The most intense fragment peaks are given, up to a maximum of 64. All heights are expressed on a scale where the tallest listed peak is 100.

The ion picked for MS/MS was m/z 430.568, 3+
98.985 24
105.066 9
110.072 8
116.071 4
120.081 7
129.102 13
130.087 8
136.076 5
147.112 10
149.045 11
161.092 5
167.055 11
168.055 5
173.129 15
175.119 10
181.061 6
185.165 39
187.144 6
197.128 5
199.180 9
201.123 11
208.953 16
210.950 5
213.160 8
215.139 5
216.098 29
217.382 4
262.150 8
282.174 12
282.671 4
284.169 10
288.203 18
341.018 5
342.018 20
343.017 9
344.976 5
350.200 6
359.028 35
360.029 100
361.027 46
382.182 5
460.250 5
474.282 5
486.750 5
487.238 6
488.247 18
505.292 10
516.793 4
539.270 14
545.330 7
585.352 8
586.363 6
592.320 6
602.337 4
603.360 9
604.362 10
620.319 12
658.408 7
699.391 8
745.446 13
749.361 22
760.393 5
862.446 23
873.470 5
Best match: LVSQIEDAMRK
Confidence in the match: very high, 99%
Runners-up: nothing close
Molecular formula: C54H96N16O18S; Theoretical neutral mass: 1288.6809 Da; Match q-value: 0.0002; Protein match: Mediator of RNA polymerase II transcription subunit 15 (Med15, Q924H2); Residues: 19-29; Protein's organism: Mus musculus; Measured neutral mass: 1288.682 Da
Fragment annotation:
147.112	y1
505.292	y4
620.319	y5
749.361	y6
862.446	y7
539.270	y9^2
213.160	b2
129.102	y1-H2O
130.087	y1-NH3
486.750	y8-H2O^2
487.238	y8-NH3^2
185.165	a2

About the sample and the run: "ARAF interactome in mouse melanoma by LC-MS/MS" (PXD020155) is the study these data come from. The biological source of the sample is Mus musculus. Conditions of this sample: strain: NRAS-mutated mouse melanoma cells; material: cultured melanoma cells; medium: HAM F-12 with 10% fetal bovine serum; extract: anti-ARAF immunoprecipitation, on-bead tryptic digest. Enzyme: trypsin. The mass spectrometer used was Q Exactive HF-X, with HCD as the fragmentation method.